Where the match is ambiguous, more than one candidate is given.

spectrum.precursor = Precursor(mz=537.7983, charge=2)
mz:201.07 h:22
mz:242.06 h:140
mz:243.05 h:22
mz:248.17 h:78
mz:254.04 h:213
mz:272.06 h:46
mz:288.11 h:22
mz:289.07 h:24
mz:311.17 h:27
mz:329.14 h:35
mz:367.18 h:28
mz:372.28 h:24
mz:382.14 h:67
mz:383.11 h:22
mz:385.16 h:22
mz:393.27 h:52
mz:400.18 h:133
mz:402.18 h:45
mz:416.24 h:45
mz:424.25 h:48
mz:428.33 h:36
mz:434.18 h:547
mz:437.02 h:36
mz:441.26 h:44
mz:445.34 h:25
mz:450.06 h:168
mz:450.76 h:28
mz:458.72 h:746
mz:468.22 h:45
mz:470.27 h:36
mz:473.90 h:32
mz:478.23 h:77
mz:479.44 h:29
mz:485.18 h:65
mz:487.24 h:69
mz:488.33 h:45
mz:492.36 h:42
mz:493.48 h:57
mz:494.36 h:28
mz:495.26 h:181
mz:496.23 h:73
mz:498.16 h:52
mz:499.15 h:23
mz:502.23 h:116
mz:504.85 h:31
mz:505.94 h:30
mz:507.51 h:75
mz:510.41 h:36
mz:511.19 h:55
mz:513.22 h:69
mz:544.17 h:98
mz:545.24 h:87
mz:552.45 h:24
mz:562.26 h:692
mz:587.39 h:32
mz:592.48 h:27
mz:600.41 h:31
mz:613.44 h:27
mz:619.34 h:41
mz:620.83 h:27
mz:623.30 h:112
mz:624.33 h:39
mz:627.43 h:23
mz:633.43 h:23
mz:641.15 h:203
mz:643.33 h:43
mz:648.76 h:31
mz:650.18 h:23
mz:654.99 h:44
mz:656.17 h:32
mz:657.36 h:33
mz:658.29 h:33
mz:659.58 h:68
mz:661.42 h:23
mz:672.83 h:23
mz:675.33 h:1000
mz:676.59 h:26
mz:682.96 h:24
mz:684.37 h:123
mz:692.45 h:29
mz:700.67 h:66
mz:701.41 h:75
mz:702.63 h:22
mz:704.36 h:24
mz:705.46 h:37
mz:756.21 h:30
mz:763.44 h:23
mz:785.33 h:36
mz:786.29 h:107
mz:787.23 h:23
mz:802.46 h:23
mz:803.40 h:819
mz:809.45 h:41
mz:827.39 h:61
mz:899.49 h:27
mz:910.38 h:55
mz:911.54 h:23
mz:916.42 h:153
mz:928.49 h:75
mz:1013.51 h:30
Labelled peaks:
m/z 248.17: y_2
m/z 254.04: b_3-H2O
m/z 272.06: b_3
m/z 382.14: b_4-H2O
m/z 400.18: b_4
m/z 434.18: y_3
m/z 458.72: y_7 2+
m/z 495.26: b_5-H2O
m/z 502.23: y_8 2+
m/z 513.22: b_5
m/z 544.17: y_4-H2O
m/z 562.26: y_4
m/z 623.30: b_6-H2O
m/z 657.36: y_5-H2O
m/z 675.33: y_5
m/z 786.29: y_6-NH3
m/z 787.23: y_6-NH3 13C
m/z 803.40: y_6
m/z 809.45: b_7-H2O
m/z 827.39: b_7
m/z 899.49: y_7-NH3
m/z 916.42: y_7
m/z 928.49: b_8
Top candidate: ASIQIQWTK
How sure: confident
PTMs: none; Molecular formula: C49H79N13O14; Mass error: -4.6 ppm; Matched intensity: 62%; Protein match: MKIAA4127 protein (Bltp3a, Q570Z6); Observed mass: 1073.582 Da

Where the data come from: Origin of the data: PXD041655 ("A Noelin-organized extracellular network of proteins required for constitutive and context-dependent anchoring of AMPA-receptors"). The study's record names Mus musculus and Rattus norvegicus. Sample conditions: method: Orbitrap Elite, nanoLC-MS/MS, CID top-10, positive; genotype: wild type; treatment: affinity purification with anti-His-tag antibody. Proteins were digested with trypsin. Fragmented using CID. Fragment m/z values are accurate only to about 0.5.